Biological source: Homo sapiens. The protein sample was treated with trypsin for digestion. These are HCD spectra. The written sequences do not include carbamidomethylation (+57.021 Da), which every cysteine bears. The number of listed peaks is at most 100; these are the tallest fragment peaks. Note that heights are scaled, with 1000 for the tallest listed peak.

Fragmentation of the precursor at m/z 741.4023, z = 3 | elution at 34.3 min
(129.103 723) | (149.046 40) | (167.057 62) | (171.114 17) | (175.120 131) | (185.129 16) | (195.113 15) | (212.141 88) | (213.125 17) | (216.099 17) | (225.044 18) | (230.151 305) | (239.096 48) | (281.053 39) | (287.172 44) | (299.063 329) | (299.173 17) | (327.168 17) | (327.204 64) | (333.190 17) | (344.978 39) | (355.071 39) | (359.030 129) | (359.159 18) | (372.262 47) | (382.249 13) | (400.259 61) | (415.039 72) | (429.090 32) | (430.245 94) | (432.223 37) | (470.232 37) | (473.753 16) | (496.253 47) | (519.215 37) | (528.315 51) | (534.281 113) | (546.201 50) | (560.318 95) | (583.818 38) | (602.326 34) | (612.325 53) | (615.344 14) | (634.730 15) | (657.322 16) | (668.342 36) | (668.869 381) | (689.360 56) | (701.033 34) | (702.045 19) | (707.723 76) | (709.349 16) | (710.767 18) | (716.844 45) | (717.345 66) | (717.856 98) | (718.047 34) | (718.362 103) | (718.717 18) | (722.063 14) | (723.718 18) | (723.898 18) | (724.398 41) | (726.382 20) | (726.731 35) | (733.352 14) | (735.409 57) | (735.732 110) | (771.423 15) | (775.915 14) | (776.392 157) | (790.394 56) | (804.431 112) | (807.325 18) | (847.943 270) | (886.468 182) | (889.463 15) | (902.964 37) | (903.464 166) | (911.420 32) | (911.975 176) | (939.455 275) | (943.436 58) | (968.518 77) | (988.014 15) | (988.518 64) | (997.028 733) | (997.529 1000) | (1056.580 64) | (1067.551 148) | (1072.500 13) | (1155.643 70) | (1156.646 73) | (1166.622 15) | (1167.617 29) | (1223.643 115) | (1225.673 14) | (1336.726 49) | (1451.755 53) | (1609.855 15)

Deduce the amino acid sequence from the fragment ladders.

In neutral form, the 3+ precursor at m/z 741.4023 has a mass of 2221.185 Da.

Series: y; read from: C-terminus; start: water plus a proton (19.018):
y1 175.120: +156.102 = R
y3 432.223: +257.103 = a gap, perhaps A + W, or C(+57.02) + P, or E + Q
y4 560.318: +128.095 = K
y5 689.360: +129.042 = E
y6 776.392: +87.032 = S
y7 939.455: +163.063 = Y
y8 1067.551: +128.096 = K
y9 1166.622: +99.071 = V
y10 1223.643: +57.021 = G
y11 1336.726: +113.083 = L/I
y12 1451.755: +115.029 = D
Beyond the last y ion, up to the whole peptide (MH+): 770.44 = residues left unassigned

Here is the b series, read from the N-terminus and starting from a proton (1.007):
b2 230.151: +229.144 = a gap, perhaps K + T
b3 287.172: +57.021 = G
b4 400.259: +113.087 = L/I
b5 528.315: +128.056 = Q
b6 615.344: +87.029 = S
b(n) 886.468: +271.124 = a gap, perhaps D + R
b(n) 1056.580: +170.112 = a gap, perhaps A + V, or G + L/I
b(n) 1155.643: +99.063 = V

From b 615.344, y 1451.755 and the neutral mass: 156.10 = a gap, perhaps R, or G + V

That gives [229.144]GLQS[156.10]DLGVKYSEK[257.103]R; these steps do not settle the rest. Mass does not tell L from I, so L stands for either.

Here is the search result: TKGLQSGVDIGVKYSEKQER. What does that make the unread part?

TK weighs 229.143, for the gap of 229.144.
GV weighs 156.090, for the gap of 156.10.
QE weighs 257.101, for the gap of 257.103.
Peptide mass: 2221.170 Da (calculated).

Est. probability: 99%
Marked peaks: {"175.120": "y(1)", "432.223": "y(3)", "560.318": "y(4)", "689.360": "y(5)", "776.392": "y(6)", "939.455": "y(7)", "470.232": "y(7)^2+", "1067.551": "y(8)", "534.281": "y(8)^2+", "1166.622": "y(9)", "583.818": "y(9)^2+", "1223.643": "y(10)", "612.325": "y(10)^2+", "1336.726": "y(11)", "668.869": "y(11)^2+", "1451.755": "y(12)", "726.382": "y(12)^2+", "775.915": "y(13)^2+", "804.431": "y(14)^2+", "847.943": "y(15)^2+", "911.975": "y(16)^2+", "968.518": "y(17)^2+", "997.028": "y(18)^2+", "707.723": "y(19)^3+", "230.151": "b(2)", "287.172": "b(3)", "400.259": "b(4)", "528.315": "b(5)", "615.344": "b(6)", "886.468": "b(9)", "1056.580": "b(11)", "1155.643": "b(12)", "723.898": "b(14)^2+", "902.964": "y(16)-H2O^2+", "903.464": "y(16)-NH3^2+", "988.014": "y(18)-H2O^2+", "988.518": "y(18)-NH3^2+", "212.141": "b(2)-H2O", "213.125": "b(2)-NH3", "382.249": "b(4)-H2O", "299.173": "b(6)-H2O^2+", "372.262": "a(4)", "735.732": "parent-NH3^3+", "171.114": "int(GL)", "216.099": "int(QS)", "359.159": "int(SGVD)", "997.529": "y(18)^2+ M+1", "1156.646": "b(12) M+1"}